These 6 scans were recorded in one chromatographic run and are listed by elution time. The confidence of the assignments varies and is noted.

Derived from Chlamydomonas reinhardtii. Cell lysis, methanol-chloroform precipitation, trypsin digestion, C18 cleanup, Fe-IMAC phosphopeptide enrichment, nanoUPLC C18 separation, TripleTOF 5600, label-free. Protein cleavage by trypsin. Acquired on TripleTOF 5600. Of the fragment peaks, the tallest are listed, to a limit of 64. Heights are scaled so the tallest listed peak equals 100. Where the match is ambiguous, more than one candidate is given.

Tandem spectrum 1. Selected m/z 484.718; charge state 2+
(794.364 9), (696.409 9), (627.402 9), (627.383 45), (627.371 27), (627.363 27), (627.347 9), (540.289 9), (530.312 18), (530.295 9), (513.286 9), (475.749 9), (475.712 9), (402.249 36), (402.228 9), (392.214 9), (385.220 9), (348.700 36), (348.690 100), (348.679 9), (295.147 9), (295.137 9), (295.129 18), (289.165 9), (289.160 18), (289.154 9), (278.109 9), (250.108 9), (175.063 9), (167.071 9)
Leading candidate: SSS(+79.97)PQLGGR (0.98)
Elemental formula: C35H62N13O17P; Calculated mass: 967.4124 Da; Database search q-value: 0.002; Organism: Chlamydomonas reinhardtii; Measured neutral mass: 967.421 Da
Fragment matches: y7-98^2+ = 348.700, y4 = 402.249, y6 = 627.363, y3 = 289.160, y5 = 530.312, y4-17 = 385.220, y8-98^2+ = 392.214, prec-18^2+ = 475.712, y5-17 = 513.286, y7 = 794.364

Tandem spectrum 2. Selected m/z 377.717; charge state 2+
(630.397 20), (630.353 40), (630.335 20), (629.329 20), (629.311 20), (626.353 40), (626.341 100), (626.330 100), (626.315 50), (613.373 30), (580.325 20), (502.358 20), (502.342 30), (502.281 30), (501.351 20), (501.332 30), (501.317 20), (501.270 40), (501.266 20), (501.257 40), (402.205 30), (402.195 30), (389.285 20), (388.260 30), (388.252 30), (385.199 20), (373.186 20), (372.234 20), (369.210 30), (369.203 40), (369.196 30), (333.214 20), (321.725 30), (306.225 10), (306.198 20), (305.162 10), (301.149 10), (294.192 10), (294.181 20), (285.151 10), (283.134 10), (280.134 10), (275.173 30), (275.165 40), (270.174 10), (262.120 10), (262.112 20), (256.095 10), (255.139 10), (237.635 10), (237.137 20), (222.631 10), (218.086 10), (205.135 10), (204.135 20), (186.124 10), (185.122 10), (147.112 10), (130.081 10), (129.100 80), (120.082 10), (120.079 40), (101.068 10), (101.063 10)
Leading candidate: KGFGAFK (0.90)
Elemental formula: C37H55N9O8; Calculated mass: 753.4174 Da; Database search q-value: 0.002; Organism: Chlamydomonas reinhardtii; Measured neutral mass: 753.419 Da
Fragment matches: y6 = 626.330, prec-17^2+ = 369.203, y2 = 294.181, b4-17 = 373.186, imm F = 120.082, y1 = 147.112, b2 = 186.124

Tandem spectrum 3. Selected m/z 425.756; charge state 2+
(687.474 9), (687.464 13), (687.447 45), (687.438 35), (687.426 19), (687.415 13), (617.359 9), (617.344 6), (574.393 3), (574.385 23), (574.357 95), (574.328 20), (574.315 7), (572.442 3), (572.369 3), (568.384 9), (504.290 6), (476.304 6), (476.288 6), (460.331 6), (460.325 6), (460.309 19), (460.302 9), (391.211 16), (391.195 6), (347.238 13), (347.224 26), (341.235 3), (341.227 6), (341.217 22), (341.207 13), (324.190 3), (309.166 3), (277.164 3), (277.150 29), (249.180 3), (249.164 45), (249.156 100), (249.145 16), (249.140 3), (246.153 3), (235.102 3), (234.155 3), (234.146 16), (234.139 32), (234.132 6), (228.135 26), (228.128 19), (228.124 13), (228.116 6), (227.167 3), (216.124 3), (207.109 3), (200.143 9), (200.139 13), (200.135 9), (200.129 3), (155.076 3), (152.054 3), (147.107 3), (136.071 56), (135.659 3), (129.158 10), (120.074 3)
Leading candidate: YLNIISK (0.95)
Elemental formula: C40H67N9O11; Calculated mass: 849.4960 Da; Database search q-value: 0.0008; Organism: Chlamydomonas reinhardtii; Measured neutral mass: 849.497 Da
Fragment matches: a2 = 249.156, y5 = 574.357, y6 = 687.438, b2 = 277.150, y3 = 347.224, internal LNI = 341.217, y4 = 460.309, y2 = 234.146, b5 = 617.359, b3 = 391.195, b4 = 504.290

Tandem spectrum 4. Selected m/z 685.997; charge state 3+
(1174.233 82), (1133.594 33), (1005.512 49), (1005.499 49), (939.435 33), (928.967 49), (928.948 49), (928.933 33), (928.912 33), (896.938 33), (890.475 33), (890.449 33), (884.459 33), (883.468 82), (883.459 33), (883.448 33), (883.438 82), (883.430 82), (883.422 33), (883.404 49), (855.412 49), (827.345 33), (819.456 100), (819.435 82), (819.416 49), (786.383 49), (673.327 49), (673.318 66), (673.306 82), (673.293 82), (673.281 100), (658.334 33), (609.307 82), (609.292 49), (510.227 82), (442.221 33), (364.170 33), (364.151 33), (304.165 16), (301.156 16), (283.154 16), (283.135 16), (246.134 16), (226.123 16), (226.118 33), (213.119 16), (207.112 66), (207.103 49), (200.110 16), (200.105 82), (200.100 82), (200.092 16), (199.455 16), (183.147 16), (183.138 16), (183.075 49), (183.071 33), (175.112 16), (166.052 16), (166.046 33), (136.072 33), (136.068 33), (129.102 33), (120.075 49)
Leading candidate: AQFSFYDKDAPIYTM(+15.99)SR (0.90)
Elemental formula: C93H134N22O29S; Calculated mass: 2054.9408 Da; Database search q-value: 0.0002; Organism: Chlamydomonas reinhardtii; Measured neutral mass: 2054.969 Da
Fragment matches: b2 = 200.105, y4 = 510.227, y5 = 673.293, y7-64 = 819.435, y7 = 883.430, b2-17 = 183.075, y6 = 786.383, y14^2+ = 855.412, y9-64 = 1005.499, y7^2+ = 442.221, y8-64 = 890.475, y15-64^2+ = 896.938, y15^2+ = 928.933, y10-64 = 1133.594

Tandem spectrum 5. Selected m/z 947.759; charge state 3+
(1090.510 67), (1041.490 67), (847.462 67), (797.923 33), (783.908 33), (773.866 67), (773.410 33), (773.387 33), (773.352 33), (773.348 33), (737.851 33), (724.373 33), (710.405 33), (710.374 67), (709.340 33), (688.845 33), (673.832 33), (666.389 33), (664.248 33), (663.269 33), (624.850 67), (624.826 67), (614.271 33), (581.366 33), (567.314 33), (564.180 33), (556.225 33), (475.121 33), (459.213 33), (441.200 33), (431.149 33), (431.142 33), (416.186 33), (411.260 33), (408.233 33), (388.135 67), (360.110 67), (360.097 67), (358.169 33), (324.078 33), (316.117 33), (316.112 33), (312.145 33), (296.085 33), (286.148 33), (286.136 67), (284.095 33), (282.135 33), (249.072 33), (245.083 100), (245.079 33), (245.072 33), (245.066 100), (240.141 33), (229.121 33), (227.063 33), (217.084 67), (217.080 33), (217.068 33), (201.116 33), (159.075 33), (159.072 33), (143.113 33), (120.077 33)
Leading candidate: RGPANLGLRES(+79.97)DAGAFVEEEVADEDD (0.90)
Elemental formula: C114H178N33O50P; Calculated mass: 2840.2138 Da; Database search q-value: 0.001; Measured neutral mass: 2840.255 Da
Fragment matches: y3-18 = 360.097, b12-98^2+ = 624.826, y2 = 249.072, y5 = 564.180, b11-98^2+ = 567.314, b14-98^2+ = 688.845, b13^2+ = 709.340, b15-98^2+ = 724.373, b14^2+ = 737.851, b15^2+ = 773.352, b16-98^2+ = 797.923

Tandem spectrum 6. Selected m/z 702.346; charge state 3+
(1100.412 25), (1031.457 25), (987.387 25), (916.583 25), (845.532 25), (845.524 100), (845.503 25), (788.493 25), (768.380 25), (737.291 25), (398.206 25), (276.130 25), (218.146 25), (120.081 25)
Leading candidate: MDSYVDEFMAAGGSLVTLAK (0.60); anything else (0.40)
Measured neutral mass: 2104.016 Da
Fragment matches: imm F = 120.081, y2 = 218.146, y8 = 788.493, y9 = 845.503, b8 = 987.387, b9-18 = 1100.412